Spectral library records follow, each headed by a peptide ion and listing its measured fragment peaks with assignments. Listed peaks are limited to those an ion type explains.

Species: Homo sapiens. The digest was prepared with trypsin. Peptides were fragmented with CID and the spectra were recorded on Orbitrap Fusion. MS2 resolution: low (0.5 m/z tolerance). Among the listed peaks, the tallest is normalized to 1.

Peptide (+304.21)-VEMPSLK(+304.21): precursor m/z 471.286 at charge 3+
[282.8]=0.058 [y2(2+)]
[365.9]=0.212 [y4-H2O(2+)]
[374.8]=0.421 [y4(2+)]
[381.2]=0.031 [b4(2+)]
[415.9]=0.117 [b5-H2O(2+)]
[451.3]=0.445 [y1]
[452.3]=0.082 [y1+i]
[465.3]=1.000 [parent-H2O(3+)]
[481.2]=0.093 [b6(2+)]
[533.3]=0.052 [b2]
[534.3]=0.012 [b2+i]
[564.5]=0.046 [y2]
[565.4]=0.013 [y2+i]
[651.4]=0.033 [y3]
[664.4]=0.288 [b3]
[665.4]=0.101 [b3+i]
[830.4]=0.083 [b5-H2O]
[831.4]=0.045 [b5-H2O+i]
[848.5]=0.032 [b5]
[849.5]=0.016 [b5+i]
Estimated confidence: very high